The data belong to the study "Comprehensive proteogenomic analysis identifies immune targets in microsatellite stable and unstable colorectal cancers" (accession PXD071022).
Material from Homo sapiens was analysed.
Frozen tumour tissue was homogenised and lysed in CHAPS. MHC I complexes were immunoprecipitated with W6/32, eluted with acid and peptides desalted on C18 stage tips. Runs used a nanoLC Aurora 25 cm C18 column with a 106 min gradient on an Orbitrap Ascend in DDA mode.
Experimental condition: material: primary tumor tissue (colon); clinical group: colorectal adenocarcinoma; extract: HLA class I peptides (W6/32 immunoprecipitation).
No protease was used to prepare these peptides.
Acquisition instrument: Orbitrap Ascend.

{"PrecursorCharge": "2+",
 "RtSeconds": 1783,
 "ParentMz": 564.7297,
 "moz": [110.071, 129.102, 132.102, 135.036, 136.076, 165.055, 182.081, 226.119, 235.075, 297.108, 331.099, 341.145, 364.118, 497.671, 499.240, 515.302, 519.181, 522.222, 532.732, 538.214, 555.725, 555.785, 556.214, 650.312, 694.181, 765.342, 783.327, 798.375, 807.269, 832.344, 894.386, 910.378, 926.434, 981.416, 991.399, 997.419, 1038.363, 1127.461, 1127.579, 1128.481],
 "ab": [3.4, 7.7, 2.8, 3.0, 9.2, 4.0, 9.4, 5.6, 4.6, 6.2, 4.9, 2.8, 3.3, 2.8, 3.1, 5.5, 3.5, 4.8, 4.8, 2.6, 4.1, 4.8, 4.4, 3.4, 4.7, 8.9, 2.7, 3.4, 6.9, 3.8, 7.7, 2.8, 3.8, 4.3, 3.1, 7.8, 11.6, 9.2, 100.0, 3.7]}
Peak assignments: 182.081 y1 +Y, 297.108 y2 +D, 522.222 y4 +PQ, 650.312 y5 +K, 765.342 y6 +D, 894.386 y7 +E, 981.416 y8 +S, 235.075 b2 +M[+15.9949]S, 364.118 b3 +E, 832.344 b7, 532.732 p-CH4SO 2+, 555.725 p-H2O 2+, 556.214 p-NH3 2+, 341.145 internal PQD, 136.076 immonium Y
Match: M[+15.9949]SEDKPQDY (99%)
Mods: oxidation on M1
Error: +0.7 ppm
Share of listed intensity explained: 28%
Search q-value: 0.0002
From protein: Catenin beta-1 (CTNNB1, P35222)
Residues: 662-670
Species: Homo sapiens